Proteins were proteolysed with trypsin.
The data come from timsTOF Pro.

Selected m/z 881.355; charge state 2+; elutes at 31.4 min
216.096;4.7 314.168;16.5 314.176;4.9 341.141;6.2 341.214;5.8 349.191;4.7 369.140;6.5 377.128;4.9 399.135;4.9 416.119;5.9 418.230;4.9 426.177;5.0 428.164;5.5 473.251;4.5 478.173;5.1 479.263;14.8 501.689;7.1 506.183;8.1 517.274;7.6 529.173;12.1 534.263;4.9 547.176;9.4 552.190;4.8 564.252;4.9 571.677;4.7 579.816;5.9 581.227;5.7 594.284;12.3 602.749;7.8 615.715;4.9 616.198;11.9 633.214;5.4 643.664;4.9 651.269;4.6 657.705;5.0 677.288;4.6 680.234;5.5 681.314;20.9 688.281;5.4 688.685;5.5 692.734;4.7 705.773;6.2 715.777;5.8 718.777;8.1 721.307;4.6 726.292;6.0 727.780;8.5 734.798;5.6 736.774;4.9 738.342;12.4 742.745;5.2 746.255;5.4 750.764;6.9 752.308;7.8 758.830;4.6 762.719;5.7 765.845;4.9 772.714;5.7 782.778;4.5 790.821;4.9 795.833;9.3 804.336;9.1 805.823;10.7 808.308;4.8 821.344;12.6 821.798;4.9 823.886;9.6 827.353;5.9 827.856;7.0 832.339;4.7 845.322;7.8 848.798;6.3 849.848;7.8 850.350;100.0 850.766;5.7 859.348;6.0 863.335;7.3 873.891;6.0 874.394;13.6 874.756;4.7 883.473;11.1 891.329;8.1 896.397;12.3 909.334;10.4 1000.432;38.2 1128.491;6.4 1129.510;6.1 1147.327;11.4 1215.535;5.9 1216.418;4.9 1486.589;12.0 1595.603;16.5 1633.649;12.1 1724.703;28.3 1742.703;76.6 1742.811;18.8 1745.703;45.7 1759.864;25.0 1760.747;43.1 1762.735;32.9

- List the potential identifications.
  1. EEQC(cam)SQFDGSDFQGK (99%)

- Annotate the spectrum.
  479.263 is y4, 594.284 is y5, 681.314 is y6, 738.342 is y7, 1000.432 is y9, 1128.491 is y10, 1215.535 is y11, 688.281 is y12++, 752.308 is y13++, 547.176 is b4, 909.334 is b7, 721.307 is y7-NH3, 1486.589 is y13-NH3, 808.308 is y14-NH3++, 369.140 is b3-H2O, 529.173 is b4-H2O, 616.198 is b5-H2O, 891.329 is b7-H2O

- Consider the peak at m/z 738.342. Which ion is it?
  m/z 738.342, ion y7, the last 7 residues (GSDFQGK), charge 1+.

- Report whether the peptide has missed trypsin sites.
  No, none.

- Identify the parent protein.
  Papilin (paplna, A0A6P6R7G9, Carassius auratus), residues 83 to 97; the same sequence is also encoded elsewhere (other genes: 6).